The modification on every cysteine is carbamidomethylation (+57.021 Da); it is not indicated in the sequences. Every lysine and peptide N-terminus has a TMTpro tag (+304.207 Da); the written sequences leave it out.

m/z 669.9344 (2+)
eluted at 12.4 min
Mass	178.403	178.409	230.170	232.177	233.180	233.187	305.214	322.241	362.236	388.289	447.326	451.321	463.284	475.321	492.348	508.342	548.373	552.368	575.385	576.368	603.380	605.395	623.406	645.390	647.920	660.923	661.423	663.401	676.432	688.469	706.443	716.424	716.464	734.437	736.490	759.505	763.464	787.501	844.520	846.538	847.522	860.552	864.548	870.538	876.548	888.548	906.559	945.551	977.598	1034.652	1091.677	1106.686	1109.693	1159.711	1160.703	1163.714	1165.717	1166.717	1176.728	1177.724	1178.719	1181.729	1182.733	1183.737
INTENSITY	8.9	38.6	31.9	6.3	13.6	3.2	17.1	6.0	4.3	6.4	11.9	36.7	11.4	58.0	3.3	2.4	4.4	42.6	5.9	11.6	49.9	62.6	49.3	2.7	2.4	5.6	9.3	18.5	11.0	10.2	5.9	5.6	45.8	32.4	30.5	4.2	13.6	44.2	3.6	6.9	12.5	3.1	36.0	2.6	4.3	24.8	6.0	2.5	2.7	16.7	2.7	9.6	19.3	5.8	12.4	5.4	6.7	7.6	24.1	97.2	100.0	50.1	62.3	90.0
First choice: NLAIATK (0.45); alternatively NLIAATK (0.15)
The peaks leave doubt about the order of one residue pair.
Fragment annotation, assuming the first: 451.321 = y1, 552.368 = y2, 623.406 = y3, 736.490 = y4, 603.380 = b3, 716.464 = b4, 787.501 = b5, 888.548 = b6, 605.395 = y3-H2O, 870.538 = b6-H2O, 575.385 = a3, 688.469 = a4, 759.505 = a5, 860.552 = a6, 660.923 = precursor-H2O(2+), 661.423 = precursor-NH3(2+), 305.214 = intact tag

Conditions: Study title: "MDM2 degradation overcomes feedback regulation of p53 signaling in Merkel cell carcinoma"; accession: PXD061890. Sample from Homo sapiens. enzyme=trypsin. The fragmentation method was HCD, and the measurements were made on Orbitrap Fusion Lumos.